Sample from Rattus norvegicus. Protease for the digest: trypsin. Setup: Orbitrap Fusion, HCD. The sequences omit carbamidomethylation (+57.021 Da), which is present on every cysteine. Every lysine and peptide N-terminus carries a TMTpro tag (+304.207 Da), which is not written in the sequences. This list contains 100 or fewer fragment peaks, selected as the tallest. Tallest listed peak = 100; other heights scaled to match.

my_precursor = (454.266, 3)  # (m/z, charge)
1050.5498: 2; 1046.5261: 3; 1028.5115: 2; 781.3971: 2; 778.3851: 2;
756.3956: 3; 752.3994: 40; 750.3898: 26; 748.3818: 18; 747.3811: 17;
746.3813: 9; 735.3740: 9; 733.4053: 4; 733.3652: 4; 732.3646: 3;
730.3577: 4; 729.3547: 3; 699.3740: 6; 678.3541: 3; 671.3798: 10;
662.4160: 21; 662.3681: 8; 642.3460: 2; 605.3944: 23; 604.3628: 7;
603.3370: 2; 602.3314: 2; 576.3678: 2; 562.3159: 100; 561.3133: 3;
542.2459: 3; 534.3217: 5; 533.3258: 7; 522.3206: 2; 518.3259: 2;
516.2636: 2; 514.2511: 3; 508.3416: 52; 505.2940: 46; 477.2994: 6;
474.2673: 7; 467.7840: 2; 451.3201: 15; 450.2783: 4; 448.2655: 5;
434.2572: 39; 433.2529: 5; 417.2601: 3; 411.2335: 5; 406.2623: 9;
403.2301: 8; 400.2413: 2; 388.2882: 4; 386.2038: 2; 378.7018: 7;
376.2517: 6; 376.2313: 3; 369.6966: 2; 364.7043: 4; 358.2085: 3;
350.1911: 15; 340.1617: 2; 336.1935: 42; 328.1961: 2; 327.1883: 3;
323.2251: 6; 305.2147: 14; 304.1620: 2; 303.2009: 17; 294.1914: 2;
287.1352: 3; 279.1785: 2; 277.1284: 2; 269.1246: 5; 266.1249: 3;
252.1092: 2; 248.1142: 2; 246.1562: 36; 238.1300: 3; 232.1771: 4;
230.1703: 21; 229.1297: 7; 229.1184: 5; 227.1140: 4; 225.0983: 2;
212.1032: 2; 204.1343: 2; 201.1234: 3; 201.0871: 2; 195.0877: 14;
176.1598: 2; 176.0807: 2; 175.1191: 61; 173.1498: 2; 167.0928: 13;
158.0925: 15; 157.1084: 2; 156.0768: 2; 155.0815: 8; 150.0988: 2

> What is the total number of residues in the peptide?
Residues: 8.

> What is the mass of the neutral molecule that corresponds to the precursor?
Take the m/z, subtract 1.00728, multiply what remains by 3, and you get 1359.776 Da.

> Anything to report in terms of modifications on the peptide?
Modifications to report: none.

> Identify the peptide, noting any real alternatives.
EAGHGPGK
Confidence: 99%

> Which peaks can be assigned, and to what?
451.3201 -> y1, 508.3416 -> y2, 605.3944 -> y3, 303.2009 -> y3 2+, 662.4160 -> y4, 400.2413 -> y5 2+, 434.2572 -> b1, 505.2940 -> b2, 562.3159 -> b3, 699.3740 -> b4, 350.1911 -> b4 2+, 756.3956 -> b5, 378.7018 -> b5 2+, 369.6966 -> b5-H2O 2+, 406.2623 -> a1, 477.2994 -> a2, 534.3217 -> a3, 671.3798 -> a4, 448.2655 -> prec-H2O 3+, 155.0815 -> GP internal, 167.0928 -> GH-CO internal, 195.0877 -> GH internal, 212.1032 -> GPG internal, 252.1092 -> GHG internal, 266.1249 -> AGH internal, 305.2147 -> whole tag